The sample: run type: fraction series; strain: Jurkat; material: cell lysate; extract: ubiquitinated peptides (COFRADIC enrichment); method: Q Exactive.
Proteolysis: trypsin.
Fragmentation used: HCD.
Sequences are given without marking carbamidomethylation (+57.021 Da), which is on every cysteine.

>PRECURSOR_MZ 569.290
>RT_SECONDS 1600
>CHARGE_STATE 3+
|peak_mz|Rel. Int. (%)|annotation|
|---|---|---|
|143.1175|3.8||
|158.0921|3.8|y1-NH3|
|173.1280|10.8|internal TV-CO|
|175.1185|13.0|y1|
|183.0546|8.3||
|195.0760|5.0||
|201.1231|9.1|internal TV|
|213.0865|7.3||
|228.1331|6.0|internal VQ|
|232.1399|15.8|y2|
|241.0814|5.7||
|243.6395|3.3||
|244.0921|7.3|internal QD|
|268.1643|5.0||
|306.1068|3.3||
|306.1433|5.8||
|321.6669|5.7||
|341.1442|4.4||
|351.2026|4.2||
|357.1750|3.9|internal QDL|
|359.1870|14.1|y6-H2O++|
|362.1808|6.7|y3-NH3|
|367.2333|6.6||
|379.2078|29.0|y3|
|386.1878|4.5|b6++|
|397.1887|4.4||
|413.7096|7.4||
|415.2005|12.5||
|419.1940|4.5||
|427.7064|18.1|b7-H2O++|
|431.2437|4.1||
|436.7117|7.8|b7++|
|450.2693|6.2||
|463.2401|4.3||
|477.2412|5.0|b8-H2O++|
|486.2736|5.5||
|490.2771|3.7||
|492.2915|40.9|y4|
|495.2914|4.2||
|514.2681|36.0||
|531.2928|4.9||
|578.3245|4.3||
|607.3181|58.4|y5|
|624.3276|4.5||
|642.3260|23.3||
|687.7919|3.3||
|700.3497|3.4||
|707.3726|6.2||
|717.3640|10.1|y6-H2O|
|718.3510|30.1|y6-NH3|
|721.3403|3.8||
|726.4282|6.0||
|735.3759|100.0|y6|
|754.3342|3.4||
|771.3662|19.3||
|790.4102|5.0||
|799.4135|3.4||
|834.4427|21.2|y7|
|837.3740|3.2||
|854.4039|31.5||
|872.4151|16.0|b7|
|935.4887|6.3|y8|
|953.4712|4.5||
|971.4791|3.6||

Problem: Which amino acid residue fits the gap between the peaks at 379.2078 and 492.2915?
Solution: Taking the difference yields 113.0837, in agreement with leucine or isoleucine (L/I), residue mass 113.0841.

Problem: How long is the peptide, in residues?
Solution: It contains 14 residues.

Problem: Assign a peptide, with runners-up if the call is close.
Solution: [Carbamyl]-M[Oxidation]PKVQQTVQDLFGR
Certainty: 90%